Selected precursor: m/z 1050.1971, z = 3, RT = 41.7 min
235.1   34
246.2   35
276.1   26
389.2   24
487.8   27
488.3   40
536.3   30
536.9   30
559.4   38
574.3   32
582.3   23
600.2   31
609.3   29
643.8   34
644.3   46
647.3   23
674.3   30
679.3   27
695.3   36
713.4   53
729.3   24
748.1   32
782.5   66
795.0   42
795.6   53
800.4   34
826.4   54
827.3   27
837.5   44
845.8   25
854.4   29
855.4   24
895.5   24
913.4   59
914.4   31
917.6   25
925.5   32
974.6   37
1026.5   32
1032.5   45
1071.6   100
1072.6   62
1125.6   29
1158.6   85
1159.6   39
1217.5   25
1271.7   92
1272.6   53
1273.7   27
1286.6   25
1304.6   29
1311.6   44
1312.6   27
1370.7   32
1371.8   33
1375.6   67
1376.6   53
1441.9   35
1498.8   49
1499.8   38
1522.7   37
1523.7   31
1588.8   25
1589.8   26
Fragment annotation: y2 (246.2), y8^2+ (487.8), y9^2+ (536.3), y5 (559.4), b11^2+ (574.3), b12^2+ (609.3), y6 (674.3), b14-H2O^2+ (679.3), y22^3+ (782.5), y7 (837.5), b17-H2O^2+ or b17-NH3^2+ (845.8), b17^2+ (854.4), b9 (917.6), y8 (974.6), b10 (1032.5), y9 (1071.6), y9 isotope (1072.6), y10 (1158.6), y10 isotope (1159.6), b12 (1217.5), y11 (1271.7), y11 isotope (1272.6), b13-H2O or b25-H2O^2+ (1286.6), b13 (1304.6), y12 (1370.7), y12 isotope (1371.8), b14 (1375.6), b14 isotope (1376.6), y13 (1441.9), y14 (1498.8), y14 isotope (1499.8), b15 (1522.7), b15 isotope (1523.7)
Candidate: SGEGM[+15.9949]GIRLDNASAFQGAVISPHYDSLLVK
Certainty: confident
Other possibilities: none found
PTMs: oxidation on M5
Molecular formula: C137H218N38O45S
Precursor mass error: +1.1 ppm
Backbone bonds with an ion: 19 of 29
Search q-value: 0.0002
Source protein: Pyruvate carboxylase, mitochondrial (PC, P11498)
Observed mass: 3147.569 Da
Order not shown by the fragments: S1-R8, S26-L28, V29-K30

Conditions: Derived from Homo sapiens. Streptavidin-agarose affinity purification of biotinylated proteins from one 15 cm dish; on-bead tryptic digestion; LC-MS/MS on LTQ Orbitrap with 45 or 60 min gradients; MaxQuant analysis. Sample details: strain: HEK293A; material: cells; genotype: co-transfected NTD-RRP1B and CTD-PP1g split TurboID; treatment: biotin labeling; time: 4 h biotin labeling; extract: streptavidin affinity purification, on-bead digestion. Cleaved with trypsin. Recorded with HCD fragmentation (instrument: LTQ Orbitrap). Expect fragment mass errors of up to 0.5 m/z.